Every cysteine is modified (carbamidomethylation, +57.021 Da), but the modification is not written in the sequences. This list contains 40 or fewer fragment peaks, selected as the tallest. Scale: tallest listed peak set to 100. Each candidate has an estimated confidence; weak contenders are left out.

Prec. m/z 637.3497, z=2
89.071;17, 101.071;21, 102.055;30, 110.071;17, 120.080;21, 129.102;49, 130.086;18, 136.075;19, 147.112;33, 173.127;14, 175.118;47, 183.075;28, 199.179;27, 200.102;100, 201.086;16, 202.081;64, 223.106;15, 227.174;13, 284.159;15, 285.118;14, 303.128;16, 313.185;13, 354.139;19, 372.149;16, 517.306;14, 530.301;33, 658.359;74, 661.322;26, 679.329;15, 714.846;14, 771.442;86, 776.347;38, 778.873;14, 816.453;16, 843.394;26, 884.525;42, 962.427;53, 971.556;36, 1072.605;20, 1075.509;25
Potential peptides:
#1 SNTSLLQQNLR (prob. 99%)
Modified residues: none | Theoretical neutral mass: 1272.6786 Da | Precursor mass error: +4.9 ppm | Matched intensity: 40% | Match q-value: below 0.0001 | Measured neutral mass: 1272.685 Da | Residues the ladder does not order: S1-N2, Q8-L10
What each peak is: 101.07 imm. Q; 175.12 y1; 202.08 b2; 285.12 b3-H2O; 303.13 b3; 372.15 b4-H2O; 530.30 y4; 658.36 y5; 771.44 y6; 884.53 y7; 971.56 y8; 1072.61 y9

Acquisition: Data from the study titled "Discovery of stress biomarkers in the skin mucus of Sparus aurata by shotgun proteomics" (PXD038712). Origin (species): Sparus aurata. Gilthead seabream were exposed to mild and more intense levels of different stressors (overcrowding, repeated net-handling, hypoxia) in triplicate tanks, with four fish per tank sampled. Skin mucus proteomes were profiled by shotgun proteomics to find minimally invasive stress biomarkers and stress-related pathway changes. Sample conditions: material: skin mucus; treatment: repeated net-handling. The peptides come from proteins digested with trypsin. For these measurements the instrument was Q Exactive.